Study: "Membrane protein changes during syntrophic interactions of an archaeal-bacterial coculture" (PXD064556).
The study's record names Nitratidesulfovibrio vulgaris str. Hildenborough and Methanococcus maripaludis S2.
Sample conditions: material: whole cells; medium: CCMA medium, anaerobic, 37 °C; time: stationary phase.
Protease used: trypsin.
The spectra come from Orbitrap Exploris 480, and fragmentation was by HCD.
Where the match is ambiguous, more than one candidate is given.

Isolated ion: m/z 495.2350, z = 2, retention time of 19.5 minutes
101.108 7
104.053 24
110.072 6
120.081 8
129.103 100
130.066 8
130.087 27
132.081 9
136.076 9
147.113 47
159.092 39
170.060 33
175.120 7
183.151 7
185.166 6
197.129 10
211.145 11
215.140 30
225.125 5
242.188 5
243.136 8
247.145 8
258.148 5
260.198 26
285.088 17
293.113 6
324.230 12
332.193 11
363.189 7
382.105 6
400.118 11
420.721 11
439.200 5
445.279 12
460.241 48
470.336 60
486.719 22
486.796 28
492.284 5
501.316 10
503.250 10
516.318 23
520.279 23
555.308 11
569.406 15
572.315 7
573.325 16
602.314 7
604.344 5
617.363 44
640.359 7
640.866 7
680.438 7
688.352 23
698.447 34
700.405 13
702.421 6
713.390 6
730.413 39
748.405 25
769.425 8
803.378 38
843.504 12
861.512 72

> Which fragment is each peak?
y1	147.11
y3	363.19
y4	460.24
y5	573.33
y6	688.35
y7	803.38
y1-H2O	129.10
y1-NH3	130.09
y2-H2O	258.15
precursor-NH3^2+	486.72
Imm-K	101.11
Imm-W	159.09

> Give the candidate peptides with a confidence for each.
WDDLPSEK
Match confidence: very high
Other contenders: none close
Probably mixed in: KYEVPIIK, charge 2, m/z 495.31; its peaks: y2 260.20, y4 470.34, b4 520.28, y5 569.41, y6 698.45, b6 730.41, b7 843.50, y7 861.51